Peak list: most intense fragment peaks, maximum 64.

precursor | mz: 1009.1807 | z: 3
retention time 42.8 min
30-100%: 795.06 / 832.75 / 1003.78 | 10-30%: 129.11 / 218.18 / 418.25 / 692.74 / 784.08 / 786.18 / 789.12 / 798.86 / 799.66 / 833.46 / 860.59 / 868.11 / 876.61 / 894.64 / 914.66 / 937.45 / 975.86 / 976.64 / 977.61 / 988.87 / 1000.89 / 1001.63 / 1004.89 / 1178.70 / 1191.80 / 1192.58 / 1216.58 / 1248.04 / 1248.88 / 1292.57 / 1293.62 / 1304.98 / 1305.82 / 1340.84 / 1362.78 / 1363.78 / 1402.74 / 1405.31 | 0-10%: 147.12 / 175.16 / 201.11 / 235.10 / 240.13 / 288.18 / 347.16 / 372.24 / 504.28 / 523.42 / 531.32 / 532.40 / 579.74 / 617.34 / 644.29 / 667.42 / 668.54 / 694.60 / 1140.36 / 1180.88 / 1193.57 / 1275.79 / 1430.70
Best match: RGLPVGSPPDSIVSPHHTSEDSELIAEAK - confident
Modified residues: none
Calculated mass: 3024.5152 Da
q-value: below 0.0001
Source protein: Utrophin (Utrn, E9Q6R7)
Location: 3289-3317
Organism: Mus musculus
Measured neutral mass: 3024.520 Da
Order not shown by the fragments: R1-V5, G6-S7, P8-D10, S11-V13, T18-D21, S22-E23
Peak annotations:
mz,ion
129.11,y1-H2O or a1
147.12,y1
218.18,y2
347.16,y3
418.25,y4
523.42,b5
531.32,y5
644.29,y6
667.42,b7
668.54,b7 isotope
784.08,y14++
795.06,b23+++
798.86,b16++
832.75,y15++
860.59,y8
976.64,b10
1191.80,y11 or b23++
1275.79,b13
1292.57,y12
1304.98,b25++
1362.78,b14
1363.78,b14 isotope

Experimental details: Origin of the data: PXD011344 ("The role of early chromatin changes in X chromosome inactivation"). The sample was sourced from Mus musculus. The study examines the order of chromatin and transcription changes during X chromosome loss of activity, induced by doxycycline-driven Xist expression in female mouse embryonic stem cells. To find HDAC3 interaction partners, anti-FLAG immunoprecipitations from endogenously 3xFLAG-tagged HDAC3 cells were compared with untagged parental cells by label-free mass spectrometry, in five replicates each. Recorded for this sample: strain: TX1072 female embryonic stem cell line or derived clone; material: embryonic stem cell nuclear extract; extract: anti-FLAG immunoprecipitation, on-bead digest. Proteolytic enzyme: trypsin. Run on Orbitrap Fusion, fragmented with HCD. Fragment tolerance: 0.5 m/z.